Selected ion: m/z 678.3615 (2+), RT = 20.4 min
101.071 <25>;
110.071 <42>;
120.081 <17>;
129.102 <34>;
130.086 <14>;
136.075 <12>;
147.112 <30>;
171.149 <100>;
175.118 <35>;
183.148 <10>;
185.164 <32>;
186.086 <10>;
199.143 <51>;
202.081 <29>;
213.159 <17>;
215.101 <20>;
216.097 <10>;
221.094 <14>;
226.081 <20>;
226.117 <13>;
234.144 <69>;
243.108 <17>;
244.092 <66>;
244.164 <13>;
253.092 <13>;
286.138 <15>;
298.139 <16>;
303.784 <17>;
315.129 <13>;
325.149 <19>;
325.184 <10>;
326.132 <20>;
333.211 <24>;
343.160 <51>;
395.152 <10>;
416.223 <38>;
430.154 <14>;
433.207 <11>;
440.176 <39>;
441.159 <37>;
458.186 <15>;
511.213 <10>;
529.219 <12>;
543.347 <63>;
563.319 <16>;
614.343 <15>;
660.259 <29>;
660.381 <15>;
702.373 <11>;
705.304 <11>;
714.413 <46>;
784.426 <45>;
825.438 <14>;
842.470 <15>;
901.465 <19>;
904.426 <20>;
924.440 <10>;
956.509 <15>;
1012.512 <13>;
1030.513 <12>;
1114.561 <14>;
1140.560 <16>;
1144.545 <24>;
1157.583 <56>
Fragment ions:
- y1 +K, 147.112
- y2 +S, 234.144
- y3 +V, 333.211
- y5 +PL, 543.347
- y7 +GN, 714.413
- y8 +Q, 842.470
- y9 +N, 956.509
- y11 +SN, 1157.583
- b2 +VV, 199.143
- y1-H2O, 129.102
- y1-NH3, 130.086
- y8-NH3, 825.438
- y11-NH3, 1140.560
- a2, 171.149
- int(NPL), 325.184
- imm Q, 101.071
Best candidate: VVSNNQGNPLVSK
ID confidence: 90%
Modified residues: none
Formula: C57H98N18O20
Precursor mass error: -8.9 ppm
Explained intensity: 37%
Backbone bonds with an ion: 8 of 12
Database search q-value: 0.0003

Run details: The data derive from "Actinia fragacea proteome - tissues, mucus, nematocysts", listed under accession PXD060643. The sample under study is from Actinia fragacea. Conditions of this sample: extract: SDT buffer protein extract, trypsin digest. The enzyme used for digestion was trypsin. Instrument and fragmentation method: Q Exactive HF, HCD.